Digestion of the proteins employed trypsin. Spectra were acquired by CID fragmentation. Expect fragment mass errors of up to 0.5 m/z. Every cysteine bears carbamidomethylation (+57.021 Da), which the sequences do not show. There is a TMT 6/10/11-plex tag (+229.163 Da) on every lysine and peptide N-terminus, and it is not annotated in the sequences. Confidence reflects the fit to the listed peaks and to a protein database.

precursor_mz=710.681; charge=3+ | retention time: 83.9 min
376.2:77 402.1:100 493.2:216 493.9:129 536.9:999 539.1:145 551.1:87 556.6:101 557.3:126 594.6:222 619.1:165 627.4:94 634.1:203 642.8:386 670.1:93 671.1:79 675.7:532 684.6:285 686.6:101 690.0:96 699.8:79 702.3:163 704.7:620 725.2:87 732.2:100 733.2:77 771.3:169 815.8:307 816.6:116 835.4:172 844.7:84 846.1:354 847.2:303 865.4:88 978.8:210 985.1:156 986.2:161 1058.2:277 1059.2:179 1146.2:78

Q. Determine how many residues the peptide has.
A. Peptide length = 15 residues.

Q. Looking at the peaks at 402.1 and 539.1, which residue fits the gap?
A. Subtraction gives 137.0, which matches the residue mass of histidine (H) (137.1).

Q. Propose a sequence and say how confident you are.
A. EMELNPDSPYWHQVR, 99%

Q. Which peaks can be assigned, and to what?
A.
402.1: y3
539.1: y4
725.2: y5
985.1: y7
493.2: y7++
536.9: y8++
594.6: y9++
642.8: y10++
699.8: y11++
619.1: b3
732.2: b4
846.1: b5
1058.2: b7
978.8: b14++
704.7: precursor-H2O+++
1059.2: b7 M+1

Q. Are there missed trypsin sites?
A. None.

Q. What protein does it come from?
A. Putative phospholipase B-like 2 (Plbd2, Q3TCN2), residues 174 to 188.

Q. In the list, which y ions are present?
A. y3, y4, y5, y7, y8, y9, y10 and y11.